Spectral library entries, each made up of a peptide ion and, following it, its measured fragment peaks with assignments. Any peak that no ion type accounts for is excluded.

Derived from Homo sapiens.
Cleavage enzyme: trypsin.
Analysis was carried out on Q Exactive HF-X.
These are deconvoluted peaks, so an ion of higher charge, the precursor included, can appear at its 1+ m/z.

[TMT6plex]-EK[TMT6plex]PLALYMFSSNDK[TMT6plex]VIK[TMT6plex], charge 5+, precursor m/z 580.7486
102.055 = 0.02 imm. E
104.053 = 0.10 imm. M
120.081 = 0.37 imm. F
136.076 = 0.29 imm. Y
230.170 = 0.23 whole tag
376.275 = 0.20 y1
489.360 = 0.10 y2
588.432 = 0.04 y3
716.472 = 0.04 b2
898.613 = 0.04 a4
926.608 = 0.11 b4
945.690 = 0.16 y4
969.651 = 0.08 a5
997.646 = 0.68 b5
1060.715 = 0.05 y5
1082.736 = 0.15 a6
1110.731 = 1.00 b6
1174.760 = 0.12 y6
1245.800 = 0.14 a7
1261.790 = 0.18 y7
1273.795 = 0.66 b7
1331.805 = 0.03 y8-NH3
1348.823 = 0.33 y8
1404.834 = 0.16 b8
1495.891 = 0.24 y9
1626.934 = 0.06 y10
Chance of being right: 99%

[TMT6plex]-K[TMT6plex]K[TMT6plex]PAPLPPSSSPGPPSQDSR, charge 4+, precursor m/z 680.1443
155.081 = 0.05 int PG
175.119 = 0.02 y1
185.092 = 0.02 int PS
195.113 = 0.02 int PP
230.170 = 0.05 whole tag
262.151 = 0.17 y2
282.145 = 0.04 int PPS
369.176 = 0.02 int PPSS
410.203 = 0.01 int PPSQ
456.208 = 0.02 int PPSSS
525.230 = 0.04 int PPSQD
592.268 = 0.03 y5
689.321 = 0.20 y6
786.373 = 0.34 y7
843.394 = 0.13 y8
940.447 = 0.29 y9
944.684 = 0.04 b2
1027.478 = 0.01 y10
1084.780 = 0.04 a4
1112.775 = 0.28 b4
1114.512 = 0.02 y11
1201.546 = 0.02 y12
1209.832 = 0.07 b5
1294.917 = 0.48 a6
1298.594 = 0.04 y13
1322.912 = 1.00 b6
1395.649 = 0.04 y14
1419.964 = 0.07 b7
1576.053 = 0.03 a9
1586.040 = 0.03 b9-H2O
1604.052 = 0.07 b9
1663.087 = 0.02 a10
1673.071 = 0.07 b10-H2O
1691.081 = 0.03 b10
1750.119 = 0.04 a11
1760.104 = 0.08 b11-H2O
1778.116 = 0.03 b11
1932.193 = 0.02 b13
Chance of being right: 99%

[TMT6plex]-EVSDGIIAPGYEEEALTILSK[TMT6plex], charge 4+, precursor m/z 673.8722
136.076 = 0.17 imm. Y
230.170 = 0.65 whole tag
284.197 = 0.09 int GII
318.145 = 0.09 int PGY
330.130 = 0.07 int EEA
359.214 = 0.09 b1
376.275 = 0.88 y1
447.187 = 0.18 int PGYE
463.307 = 0.77 y2
576.230 = 0.13 int PGYEE
576.391 = 0.70 y3
689.474 = 0.12 y4
705.271 = 0.11 int PGYEEE
717.361 = 0.69 b5
790.524 = 0.18 y5
802.450 = 0.16 a6
830.445 = 1.00 b6
943.529 = 0.16 b7
1014.565 = 0.21 b8
Chance of being right: 99%